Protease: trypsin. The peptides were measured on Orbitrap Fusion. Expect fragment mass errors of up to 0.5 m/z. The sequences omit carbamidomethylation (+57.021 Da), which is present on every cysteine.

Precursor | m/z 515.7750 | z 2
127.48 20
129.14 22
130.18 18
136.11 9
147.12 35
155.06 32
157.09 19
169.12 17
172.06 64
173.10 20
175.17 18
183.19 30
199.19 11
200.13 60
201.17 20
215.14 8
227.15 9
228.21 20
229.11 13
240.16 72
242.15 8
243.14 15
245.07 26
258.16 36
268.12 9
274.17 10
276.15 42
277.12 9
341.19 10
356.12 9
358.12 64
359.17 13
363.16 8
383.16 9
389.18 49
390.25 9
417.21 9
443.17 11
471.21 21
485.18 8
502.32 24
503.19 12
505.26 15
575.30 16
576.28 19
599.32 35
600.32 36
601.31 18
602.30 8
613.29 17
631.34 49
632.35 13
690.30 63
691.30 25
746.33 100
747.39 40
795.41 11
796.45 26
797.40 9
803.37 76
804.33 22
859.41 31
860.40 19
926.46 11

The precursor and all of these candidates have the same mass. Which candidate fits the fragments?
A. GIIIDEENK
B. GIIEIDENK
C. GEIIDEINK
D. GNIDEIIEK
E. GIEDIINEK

Answer: D
b and y ions matched to peaks: 4 for A, 5 for B, 2 for C, 8 for D and 5 for E.

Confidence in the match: high, 99%
Identified fragments: y1-H2O at 129.14; y1 at 147.12; b2-NH3 at 155.06; b2 at 172.06; y2-H2O at 258.16; b3-NH3 at 268.12; y2 at 276.15; b4-NH3 at 383.16; y3 at 389.18; y3 13C at 390.25; y4-NH3 at 485.18; y4 at 502.32; y5-H2O at 613.29; y5 at 631.34; y5 13C at 632.35; y6 at 746.33; y6 13C at 747.39; y7 at 859.41; y7 13C at 860.40